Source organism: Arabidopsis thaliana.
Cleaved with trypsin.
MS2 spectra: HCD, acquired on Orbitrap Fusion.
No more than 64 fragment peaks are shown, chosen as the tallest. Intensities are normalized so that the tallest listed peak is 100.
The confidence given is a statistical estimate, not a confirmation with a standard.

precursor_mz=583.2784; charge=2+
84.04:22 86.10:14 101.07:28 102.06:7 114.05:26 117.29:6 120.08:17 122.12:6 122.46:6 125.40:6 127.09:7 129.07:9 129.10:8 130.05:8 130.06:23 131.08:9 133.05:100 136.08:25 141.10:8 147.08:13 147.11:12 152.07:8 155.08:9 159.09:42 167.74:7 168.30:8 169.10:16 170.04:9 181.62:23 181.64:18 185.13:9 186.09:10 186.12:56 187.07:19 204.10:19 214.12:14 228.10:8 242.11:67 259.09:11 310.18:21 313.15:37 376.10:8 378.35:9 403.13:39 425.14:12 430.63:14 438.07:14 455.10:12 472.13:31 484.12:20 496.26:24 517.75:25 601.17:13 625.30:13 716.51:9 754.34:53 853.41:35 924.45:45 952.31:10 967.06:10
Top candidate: (+42.01)-AQAVEEWYK (very strong)
Mods: acetylation on the N-terminus
Calculated monoisotopic mass: 1164.5451 Da
Mass error: -2.5 ppm
Share of listed intensity explained: 43%
Bond coverage: 8 of 8
Measured neutral mass: 1164.542 Da
Ion assignments: y1+ = 147.11, y2+ = 310.18, y3+ = 496.26, y4+ = 625.30, y5+ = 754.34, y6+ = 853.41, y7+ = 924.45, b1+ = 114.05, b2+ = 242.11, b3+ = 313.15, y1-H2O+ = 129.10, y8-H2O++ = 517.75, a2+ = 214.12, Imm-E-H2O = 84.04, Imm-Q = 101.07, Imm-E = 102.06, Imm-Y = 136.08, Imm-W = 159.09